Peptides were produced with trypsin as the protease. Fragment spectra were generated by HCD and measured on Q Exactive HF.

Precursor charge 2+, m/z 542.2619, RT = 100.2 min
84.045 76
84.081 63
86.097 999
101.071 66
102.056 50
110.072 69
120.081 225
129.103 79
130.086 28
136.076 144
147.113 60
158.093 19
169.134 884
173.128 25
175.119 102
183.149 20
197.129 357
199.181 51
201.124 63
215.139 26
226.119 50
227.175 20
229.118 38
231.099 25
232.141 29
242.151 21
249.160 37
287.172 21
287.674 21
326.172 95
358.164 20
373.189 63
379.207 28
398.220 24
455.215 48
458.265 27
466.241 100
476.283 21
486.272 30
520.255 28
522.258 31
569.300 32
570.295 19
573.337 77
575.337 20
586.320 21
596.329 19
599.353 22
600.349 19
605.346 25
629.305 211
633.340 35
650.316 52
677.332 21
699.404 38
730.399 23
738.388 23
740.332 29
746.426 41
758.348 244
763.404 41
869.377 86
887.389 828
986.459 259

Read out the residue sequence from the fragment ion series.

Precursor neutral mass is 1082.509 Da (m/z 542.2619, charge state 2+).

Here is the y series, read from the C-terminus and starting from water plus a proton (19.018):
y1 175.119: +156.101 = R
y2 232.141: +57.022 = G
y3 379.207: +147.066 = F
y4 466.241: +87.034 = S
y5 629.305: +163.064 = Y
y6 758.348: +129.043 = E
y7 887.389: +129.041 = E
y8 986.459: +99.070 = V
Gap from the last y ion to MH+: 97.06 = P

b series, reading in from the N-terminus, initial value a proton (1.007):
b2 197.129: +196.122 = possibly P + V (order not shown)
b3 326.172: +129.043 = E
b4 455.215: +129.043 = E

Match = PVEEYSFGR, mass (calc.) = 1082.503 Da.

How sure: 0.99
Assigned peaks:
84.045,immonium E-H2O
102.056,immonium E
120.081,immonium F
136.076,immonium Y
158.093,y1-NH3
169.134,a2
175.119,y1
197.129,b2
201.124,internal VE-CO
229.118,internal VE
232.141,y2
326.172,b3
358.164,internal VEE
379.207,y3
455.215,b4
466.241,y4
629.305,y5
740.332,y6-H2O
758.348,y6
869.377,y7-H2O
887.389,y7
986.459,y8